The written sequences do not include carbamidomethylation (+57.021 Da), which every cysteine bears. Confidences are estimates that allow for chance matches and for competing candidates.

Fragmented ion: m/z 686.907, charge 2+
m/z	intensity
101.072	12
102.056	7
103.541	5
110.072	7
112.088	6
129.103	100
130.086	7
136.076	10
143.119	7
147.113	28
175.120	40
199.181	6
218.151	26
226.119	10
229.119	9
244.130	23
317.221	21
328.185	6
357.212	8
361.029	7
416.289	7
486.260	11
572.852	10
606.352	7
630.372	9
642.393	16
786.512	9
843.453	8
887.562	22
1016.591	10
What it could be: {"IDKETSGLLVVAK": 0.99}
PTMs: none; Share of listed intensity explained: 62%; Bonds covered: 9 of 12; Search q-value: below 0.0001; Source protein: Ribosomal large subunit pseudouridine synthase D (Pden_2215, A1B463); Residues: 140-152; Protein's organism: Paracoccus denitrificans; Order not fixed by the main ion series: S6-L9
Fragment annotation: 102.056 -> immonium E; 129.103 -> y1-H2O; 130.086 -> y1-NH3; 147.113 -> y1; 218.151 -> y2; 229.119 -> b2; 317.221 -> y3; 357.212 -> b3; 416.289 -> y4; 486.260 -> b4; 572.852 -> y11++; 630.372 -> y12++; 786.512 -> y8; 887.562 -> y9; 1016.591 -> y10

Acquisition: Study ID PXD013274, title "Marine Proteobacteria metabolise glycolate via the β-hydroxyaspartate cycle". The analysed material came from Paracoccus denitrificans PD1222. Mid-exponential cells in minimal medium with succinate or glycolate; SDS lysis with heat and sonication, TCEP reduction, iodoacetamide alkylation, SP3 cleanup, trypsin digestion, C18 desalting; LC-MS/MS on Q Exactive. Conditions of this sample: strain: PD1222; material: cells; time: mid-exponential phase; extract: SDS lysate, tryptic peptides (SP3). Proteolytic enzyme: trypsin. The data come from Q Exactive.